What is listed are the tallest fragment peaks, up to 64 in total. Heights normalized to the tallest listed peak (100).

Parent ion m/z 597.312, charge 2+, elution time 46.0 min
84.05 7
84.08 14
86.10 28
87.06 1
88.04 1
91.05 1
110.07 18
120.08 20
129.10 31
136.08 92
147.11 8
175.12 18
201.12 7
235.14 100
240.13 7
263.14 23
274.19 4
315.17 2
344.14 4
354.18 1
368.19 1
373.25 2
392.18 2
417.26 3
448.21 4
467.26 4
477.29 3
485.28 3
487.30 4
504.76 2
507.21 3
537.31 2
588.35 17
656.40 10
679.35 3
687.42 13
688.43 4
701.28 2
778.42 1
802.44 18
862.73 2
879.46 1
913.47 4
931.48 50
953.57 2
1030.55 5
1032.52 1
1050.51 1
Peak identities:
| m/z | ion |
|---|---|
| 175.12 | y1 +R |
| 274.19 | y2 +V |
| 373.25 | y3 +V |
| 487.30 | y4 +N |
| 588.35 | y5 +T |
| 687.42 | y6 +V |
| 802.44 | y7 +D |
| 931.48 | y8 +E |
| 1030.55 | y9 +V |
| 263.14 | b2 +YV |
| 392.18 | b3 +E |
| 507.21 | b4 +D |
| 913.47 | y8-H2O |
| 235.14 | a2 |
| 201.12 | internal VT |
| 315.17 | internal VTN |
| 344.14 | internal VED |
| 84.05 | imm. E-H2O |
| 87.06 | imm. N |
| 88.04 | imm. D |
| 136.08 | imm. Y |
Best candidate: YVEDVTNVVR (very high)
PTMs: none
Calculated mass: 1192.6088 Da
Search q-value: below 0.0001
From protein: DNA (cytosine-5)-methyltransferase 3-like (Dnmt3l, Q9CWR8)
Location: 256-265
Species: Mus musculus
Neutral mass: 1192.609 Da
Stretches of unproven order: none

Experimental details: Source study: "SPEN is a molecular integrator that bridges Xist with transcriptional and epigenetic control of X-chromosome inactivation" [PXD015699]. This one is from Mus musculus. Recorded for this sample: material: nuclear extract; extract: GFP-trap immunoprecipitate. Proteolysis: trypsin. Note that the data were acquired on Q Exactive HF-X with HCD fragmentation.